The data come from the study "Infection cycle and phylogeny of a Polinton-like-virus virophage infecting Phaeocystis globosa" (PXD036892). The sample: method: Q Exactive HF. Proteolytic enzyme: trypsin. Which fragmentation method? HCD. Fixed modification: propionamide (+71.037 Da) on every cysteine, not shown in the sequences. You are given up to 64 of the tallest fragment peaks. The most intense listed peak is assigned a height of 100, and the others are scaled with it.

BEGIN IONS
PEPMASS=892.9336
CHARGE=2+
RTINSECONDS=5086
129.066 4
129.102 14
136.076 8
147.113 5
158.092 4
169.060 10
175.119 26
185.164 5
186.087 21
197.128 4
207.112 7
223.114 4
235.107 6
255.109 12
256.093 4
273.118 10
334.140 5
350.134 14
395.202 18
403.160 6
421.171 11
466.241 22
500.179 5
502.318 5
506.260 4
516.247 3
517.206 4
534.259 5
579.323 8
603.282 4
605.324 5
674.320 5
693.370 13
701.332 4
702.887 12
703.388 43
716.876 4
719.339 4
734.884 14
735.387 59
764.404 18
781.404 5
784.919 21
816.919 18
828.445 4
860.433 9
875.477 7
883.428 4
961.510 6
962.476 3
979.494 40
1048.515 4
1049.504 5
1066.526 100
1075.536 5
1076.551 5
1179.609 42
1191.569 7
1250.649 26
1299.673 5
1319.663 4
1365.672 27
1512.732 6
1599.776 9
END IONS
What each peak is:
175.119 → y1
395.202 → y3
466.241 → y4
579.323 → y5
693.370 → y6
764.404 → y7
979.494 → y9
1066.526 → y10
1179.609 → y11
1250.649 → y12
1365.672 → y13
1512.732 → y14
1599.776 → y15
186.087 → b2
273.118 → b3
719.339 → b7
962.476 → y9-NH3
1048.515 → y10-H2O
1049.504 → y10-NH3
169.060 → b2-NH3
255.109 → b3-H2O
256.093 → b3-NH3
403.160 → b4-NH3
517.206 → b5-H2O
158.092 → a2
129.066 → int AG
207.112 → int SF-CO
235.107 → int SF
334.140 → int FDA
350.134 → int SFD
421.171 → int SFDA
136.076 → imm Y
Match: GQSFDALSSQANIAGYR, 99%
Modified residues: none
Elemental formula: C76H117N23O27
Precursor mass error: +2.1 ppm
Share of listed intensity explained: 62%
Bond coverage: 13 of 16
Protein: proton-translocating NAD(P)(+) transhydrogenase (PANT1444_LOCUS2863, A0A7S0E2C6)
Observed mass: 1783.853 Da
Stretches of unproven order: G1-Q2, S9-Q10, G15-Y16